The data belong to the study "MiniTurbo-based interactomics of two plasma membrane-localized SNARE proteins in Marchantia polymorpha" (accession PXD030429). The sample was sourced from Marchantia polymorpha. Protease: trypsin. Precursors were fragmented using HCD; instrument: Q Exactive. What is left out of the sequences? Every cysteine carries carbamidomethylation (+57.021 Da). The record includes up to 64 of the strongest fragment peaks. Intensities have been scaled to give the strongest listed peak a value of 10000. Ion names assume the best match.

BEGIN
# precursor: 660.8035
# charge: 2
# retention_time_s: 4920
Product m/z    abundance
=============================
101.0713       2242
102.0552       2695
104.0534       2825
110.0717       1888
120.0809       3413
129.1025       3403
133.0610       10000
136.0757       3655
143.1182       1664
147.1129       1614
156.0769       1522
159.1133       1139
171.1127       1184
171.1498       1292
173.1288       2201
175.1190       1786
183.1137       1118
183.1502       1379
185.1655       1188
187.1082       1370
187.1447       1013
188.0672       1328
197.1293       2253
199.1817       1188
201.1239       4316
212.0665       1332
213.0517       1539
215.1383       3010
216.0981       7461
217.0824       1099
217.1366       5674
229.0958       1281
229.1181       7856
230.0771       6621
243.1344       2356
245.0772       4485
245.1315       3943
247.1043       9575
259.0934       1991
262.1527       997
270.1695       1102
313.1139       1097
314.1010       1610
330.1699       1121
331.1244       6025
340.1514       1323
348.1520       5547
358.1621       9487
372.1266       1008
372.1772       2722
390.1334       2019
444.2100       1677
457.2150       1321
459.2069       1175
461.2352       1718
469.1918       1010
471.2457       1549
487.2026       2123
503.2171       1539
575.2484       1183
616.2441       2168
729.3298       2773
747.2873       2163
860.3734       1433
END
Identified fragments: 133.0610 y1; 247.1043 y2; 348.1520 y3; 461.2352 y4; 229.1181 b2; 358.1621 b3; 471.2457 b4; 729.3298 b6; 860.3734 b7; 229.0958 y2-H2O; 230.0771 y2-NH3; 331.1244 y3-NH3; 444.2100 y4-NH3; 575.2484 y5-NH3; 340.1514 b3-H2O; 201.1239 a2; 330.1699 a3; 187.1447 LT-CO internal; 197.1293 LT-H2O internal; 215.1383 LT internal; 216.0981 TN internal; 217.0824 DE-CO internal; 217.1366 ML-CO internal; 243.1344 EI internal; 245.0772 DE internal; 245.1315 ML internal; 259.0934 EE internal; 372.1772 EIE internal; 390.1334 EEM internal; 487.2026 DEIE internal; 503.2171 IEEM internal; 102.0552 E immonium; 104.0534 M immonium
Candidates, best first:
1. IDEIEEMLTNN [99%]
Modified residues: none | Chemical formula: C54H89N13O23S | Theoretical neutral mass: 1319.5915 Da | Bonds covered: 8 of 10 | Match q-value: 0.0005 | Species: Marchantia polymorpha | Precursor neutral mass: 1319.592 Da | Peptide ends: one end was not made by the enzyme